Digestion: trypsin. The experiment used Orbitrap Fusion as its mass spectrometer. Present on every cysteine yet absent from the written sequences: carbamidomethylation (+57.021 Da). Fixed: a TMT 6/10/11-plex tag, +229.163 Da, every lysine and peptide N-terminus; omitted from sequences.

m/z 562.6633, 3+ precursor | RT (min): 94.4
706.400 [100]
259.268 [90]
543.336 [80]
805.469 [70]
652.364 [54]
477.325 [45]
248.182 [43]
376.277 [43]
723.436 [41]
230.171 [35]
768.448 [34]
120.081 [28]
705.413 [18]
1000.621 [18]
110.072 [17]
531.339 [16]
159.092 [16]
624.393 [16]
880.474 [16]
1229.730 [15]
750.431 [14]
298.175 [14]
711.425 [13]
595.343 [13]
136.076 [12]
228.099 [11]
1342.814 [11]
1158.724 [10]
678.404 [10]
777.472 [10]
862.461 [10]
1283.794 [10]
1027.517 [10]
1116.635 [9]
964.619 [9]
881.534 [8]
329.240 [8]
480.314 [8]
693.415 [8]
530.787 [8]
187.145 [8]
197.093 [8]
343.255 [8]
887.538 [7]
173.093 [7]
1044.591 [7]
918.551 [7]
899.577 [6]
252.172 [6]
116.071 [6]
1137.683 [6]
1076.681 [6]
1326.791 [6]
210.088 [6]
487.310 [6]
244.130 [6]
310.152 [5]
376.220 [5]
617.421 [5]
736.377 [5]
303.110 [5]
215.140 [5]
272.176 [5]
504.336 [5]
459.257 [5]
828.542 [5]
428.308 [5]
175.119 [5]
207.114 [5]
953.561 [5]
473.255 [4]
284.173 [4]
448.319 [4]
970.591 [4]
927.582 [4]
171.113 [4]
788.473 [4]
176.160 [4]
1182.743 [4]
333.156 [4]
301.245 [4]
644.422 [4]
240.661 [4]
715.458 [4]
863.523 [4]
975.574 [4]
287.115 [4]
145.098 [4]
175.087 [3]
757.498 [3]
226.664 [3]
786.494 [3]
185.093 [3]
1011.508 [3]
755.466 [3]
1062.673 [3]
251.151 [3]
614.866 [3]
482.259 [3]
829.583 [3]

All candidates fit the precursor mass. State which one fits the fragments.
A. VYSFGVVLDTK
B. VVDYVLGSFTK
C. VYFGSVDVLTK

VVDYVLGSFTK, listed as B. b and y ions that find a matching peak: 3 for A, 13 for B and 3 for C.

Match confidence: strong
Assigned peaks:
376.28 → y1
477.33 → y2
624.39 → y3
711.43 → y4
768.45 → y5
881.53 → y6
329.24 → b1
428.31 → b2
543.34 → b3
706.40 → b4
805.47 → b5
918.55 → b6
975.57 → b7
693.42 → y4-H2O
750.43 → y5-H2O
863.52 → y6-H2O
1044.59 → b8-H2O
301.25 → a1
678.40 → a4
777.47 → a5
171.11 → internal-LG
120.08 → imm. F
136.08 → imm. Y
230.17 → intact tag